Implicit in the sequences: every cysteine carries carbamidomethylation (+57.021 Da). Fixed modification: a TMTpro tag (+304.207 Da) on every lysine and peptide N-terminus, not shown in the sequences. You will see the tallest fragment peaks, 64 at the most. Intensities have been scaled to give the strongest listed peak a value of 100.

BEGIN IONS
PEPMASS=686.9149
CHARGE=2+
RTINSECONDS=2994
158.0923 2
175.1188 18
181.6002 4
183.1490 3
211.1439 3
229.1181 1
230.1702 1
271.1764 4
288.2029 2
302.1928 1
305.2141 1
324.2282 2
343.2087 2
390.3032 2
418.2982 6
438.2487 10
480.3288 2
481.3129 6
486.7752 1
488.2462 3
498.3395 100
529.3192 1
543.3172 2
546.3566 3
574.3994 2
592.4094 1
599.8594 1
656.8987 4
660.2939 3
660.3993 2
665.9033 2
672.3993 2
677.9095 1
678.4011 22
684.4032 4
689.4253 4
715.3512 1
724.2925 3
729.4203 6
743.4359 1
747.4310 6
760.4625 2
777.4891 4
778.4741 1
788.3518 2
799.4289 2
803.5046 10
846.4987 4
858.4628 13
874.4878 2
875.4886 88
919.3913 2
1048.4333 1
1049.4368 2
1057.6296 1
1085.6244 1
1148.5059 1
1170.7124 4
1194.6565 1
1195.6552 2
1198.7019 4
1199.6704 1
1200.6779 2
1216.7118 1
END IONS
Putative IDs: {"LRDADPILR": "99%"}
Modifications: only the fixed ones
Formula: C54[13C]7H106N16[15N]2O17
Monoisotopic mass: 1371.8159 Da
Cleavages seen: 8 of 8
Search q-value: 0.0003
From protein: Carbamoyl-phosphate synthase [ammonia], mitochondrial (Cps1, Q8C196)
Position in protein: 1318-1326
Species: Mus musculus
Residues whose order the peaks leave open: none
Matched peaks:
y4	498.3395
b5	875.4886
parent-NH3^2	678.4011
y1	175.1188
b5-NH3	858.4628
b5^2	438.2487
b1	418.2982
y4-NH3	481.3129
b3	689.4253
y2-NH3	271.1764
a8	1170.7124
y6	684.4032
b8	1198.7019
PI internal	211.1439
PI-CO internal	183.1490
b3-NH3	672.3993
b7^2	543.3172
PIL internal	324.2282
y4-H2O	480.3288
b2	574.3994
y7	799.4289
y1-NH3	158.0923
y2	288.2029
b4	760.4625
a1	390.3032
b6^2	486.7752
parent-H2O^2	677.9095
b7	1085.6244
intact tag	305.2141
a7	1057.6296
b4-NH3	743.4359
b8^2	599.8594

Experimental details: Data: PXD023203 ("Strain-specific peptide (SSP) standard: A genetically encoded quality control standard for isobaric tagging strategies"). The sample is from Mus musculus. Experimental condition: material: liver; mixed channels: liver from 8 mouse strains (129S1/SvImJ, A/J, C57BL/6J, CAST/EiJ, NOD/ShiLtJ, NZO/HlLtJ, PWK/PhJ, WSB/EiJ). Proteins were digested with trypsin. Instrument used: Orbitrap Eclipse. Fragmentation used: HCD.